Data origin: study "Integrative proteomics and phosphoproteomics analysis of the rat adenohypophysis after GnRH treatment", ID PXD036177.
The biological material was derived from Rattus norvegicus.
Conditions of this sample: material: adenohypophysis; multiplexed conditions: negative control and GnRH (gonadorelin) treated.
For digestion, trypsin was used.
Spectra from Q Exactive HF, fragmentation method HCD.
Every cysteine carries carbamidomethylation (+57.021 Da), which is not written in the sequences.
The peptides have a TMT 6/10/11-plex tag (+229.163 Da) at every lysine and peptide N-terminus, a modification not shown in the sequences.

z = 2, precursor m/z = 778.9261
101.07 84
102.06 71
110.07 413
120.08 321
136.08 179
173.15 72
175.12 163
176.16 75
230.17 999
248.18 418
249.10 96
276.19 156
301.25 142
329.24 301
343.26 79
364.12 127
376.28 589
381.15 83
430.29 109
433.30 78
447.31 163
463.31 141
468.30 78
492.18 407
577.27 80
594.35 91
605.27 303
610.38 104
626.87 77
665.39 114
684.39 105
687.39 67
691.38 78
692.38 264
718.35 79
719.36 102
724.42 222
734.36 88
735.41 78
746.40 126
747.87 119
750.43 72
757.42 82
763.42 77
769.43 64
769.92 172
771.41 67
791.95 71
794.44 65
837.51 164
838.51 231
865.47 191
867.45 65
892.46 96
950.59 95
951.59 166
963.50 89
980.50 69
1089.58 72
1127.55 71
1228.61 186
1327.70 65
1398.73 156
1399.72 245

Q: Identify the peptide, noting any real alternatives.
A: VTFDAEAMSK
Confidence in the match: firm, 99%

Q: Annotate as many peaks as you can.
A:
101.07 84 unassigned
102.06 71 imm(E)
110.07 413 unassigned
120.08 321 imm(F)
136.08 179 unassigned
173.15 72 unassigned
175.12 163 unassigned
176.16 75 unassigned
230.17 999 intact tag
248.18 418 unassigned
249.10 96 unassigned
276.19 156 unassigned
301.25 142 a1
329.24 301 b1
343.26 79 unassigned
364.12 127 unassigned
376.28 589 y1
381.15 83 unassigned
430.29 109 b2
433.30 78 unassigned
447.31 163 unassigned
463.31 141 y2
468.30 78 unassigned
492.18 407 unassigned
577.27 80 unassigned
594.35 91 y3
605.27 303 unassigned
610.38 104 unassigned
626.87 77 unassigned
665.39 114 y4
684.39 105 unassigned
687.39 67 unassigned
691.38 78 unassigned
692.38 264 b4
718.35 79 unassigned
719.36 102 unassigned
724.42 222 unassigned
734.36 88 unassigned
735.41 78 unassigned
746.40 126 unassigned
747.87 119 unassigned
750.43 72 unassigned
757.42 82 unassigned
763.42 77 b5
769.43 64 unassigned
769.92 172 prec-H2O^2
771.41 67 unassigned
791.95 71 unassigned
794.44 65 y5
837.51 164 unassigned
838.51 231 unassigned
865.47 191 y6
867.45 65 unassigned
892.46 96 b6
950.59 95 unassigned
951.59 166 unassigned
963.50 89 b7
980.50 69 y7
1089.58 72 unassigned
1127.55 71 y8
1228.61 186 y9
1327.70 65 unassigned
1398.73 156 unassigned
1399.72 245 unassigned

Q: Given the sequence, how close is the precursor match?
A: Error +3.5 ppm vs. calculated m/z 778.9234.

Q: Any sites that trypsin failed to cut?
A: No.

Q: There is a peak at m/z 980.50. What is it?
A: It is y7 at m/z 980.50: the last 7 residues (DAEAMSK), charge 1+.